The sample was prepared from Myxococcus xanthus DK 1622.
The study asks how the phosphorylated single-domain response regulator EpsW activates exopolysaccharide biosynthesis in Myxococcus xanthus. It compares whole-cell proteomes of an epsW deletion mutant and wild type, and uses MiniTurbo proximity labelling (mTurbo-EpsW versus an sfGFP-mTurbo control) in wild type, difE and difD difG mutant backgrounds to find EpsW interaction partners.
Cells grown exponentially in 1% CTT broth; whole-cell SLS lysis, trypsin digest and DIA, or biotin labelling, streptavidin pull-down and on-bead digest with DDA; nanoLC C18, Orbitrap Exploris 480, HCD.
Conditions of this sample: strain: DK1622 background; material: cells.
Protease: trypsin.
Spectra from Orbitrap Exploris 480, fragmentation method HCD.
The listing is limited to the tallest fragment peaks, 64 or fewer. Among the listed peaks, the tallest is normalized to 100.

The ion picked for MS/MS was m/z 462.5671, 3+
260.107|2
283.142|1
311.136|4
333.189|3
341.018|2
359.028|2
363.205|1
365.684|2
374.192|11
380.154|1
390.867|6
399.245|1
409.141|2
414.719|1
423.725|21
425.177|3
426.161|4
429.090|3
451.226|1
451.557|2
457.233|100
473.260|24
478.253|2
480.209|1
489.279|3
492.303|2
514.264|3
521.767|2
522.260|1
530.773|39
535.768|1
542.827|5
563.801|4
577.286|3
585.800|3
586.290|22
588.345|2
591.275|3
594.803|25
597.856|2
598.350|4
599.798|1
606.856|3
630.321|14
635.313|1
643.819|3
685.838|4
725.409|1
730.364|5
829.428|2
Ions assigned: 489.279 [y5], 588.345 [y6 +V], 725.409 [y7 +H], 363.205 [y7^2], 514.264 [y10^2 +NST], 563.801 [y11^2 +V], 643.819 [y12^2 +C[Carbamidomethyl]], 260.107 [b2 +VC[Carbamidomethyl]], 635.313 [y12-17^2]
What it could be:
- VC[Carbamidomethyl]VNSTHVATAAR	fair, 65%
- something unlisted	speculative, 35%